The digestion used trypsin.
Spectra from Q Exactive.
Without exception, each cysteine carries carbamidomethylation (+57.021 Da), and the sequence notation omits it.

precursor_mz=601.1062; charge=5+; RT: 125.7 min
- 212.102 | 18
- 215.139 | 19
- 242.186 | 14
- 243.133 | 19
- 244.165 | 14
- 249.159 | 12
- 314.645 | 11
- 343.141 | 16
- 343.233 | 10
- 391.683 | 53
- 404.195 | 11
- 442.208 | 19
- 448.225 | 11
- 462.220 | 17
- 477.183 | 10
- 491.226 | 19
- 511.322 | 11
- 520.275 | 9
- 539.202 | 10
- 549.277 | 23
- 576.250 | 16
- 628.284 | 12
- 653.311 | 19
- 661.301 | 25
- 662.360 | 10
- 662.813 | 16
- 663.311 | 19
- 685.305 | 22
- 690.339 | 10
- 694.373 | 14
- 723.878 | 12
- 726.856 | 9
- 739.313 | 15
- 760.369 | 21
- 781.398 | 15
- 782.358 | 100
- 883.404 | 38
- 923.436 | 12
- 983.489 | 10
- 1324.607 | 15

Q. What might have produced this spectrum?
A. ALSDHHVYLEGTLLKPNMVTPGHSCPK 0.99

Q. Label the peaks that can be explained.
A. 244.165 (y(2)); 404.195 (y(3)); 491.226 (y(4)); 628.284 (y(5)); 314.645 (y(5)^2); 685.305 (y(6)); 782.358 (y(7)); 391.683 (y(7)^2); 883.404 (y(8)); 442.208 (y(8)^2); 1324.607 (y(12)); 662.813 (y(12)^2); 726.856 (y(13)^2); 983.489 (y(18)^2); 661.301 (b(6)); 760.369 (b(7)); 923.436 (b(8)); 462.220 (b(8)^2); 653.311 (b(12)-H2O^2); 212.102 (PN internal); 215.139 (TL internal); 242.186 (LK internal); 243.133 (LE internal); 343.141 (PNM internal); 477.183 (SDHH internal); 539.202 (PGHSC internal); 663.311 (y(12)^2 isotope)

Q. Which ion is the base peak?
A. At m/z 782.358 the ion is y(7), which denotes the last 7 residues (PGHSCPK), charge 1+.

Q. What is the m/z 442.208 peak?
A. m/z 442.208: y(8)^2, the last 8 residues (TPGHSCPK), charge 2+.

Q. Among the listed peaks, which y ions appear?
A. y2, y3, y4, y5, y6, y7, y8, y12, y13 and y18.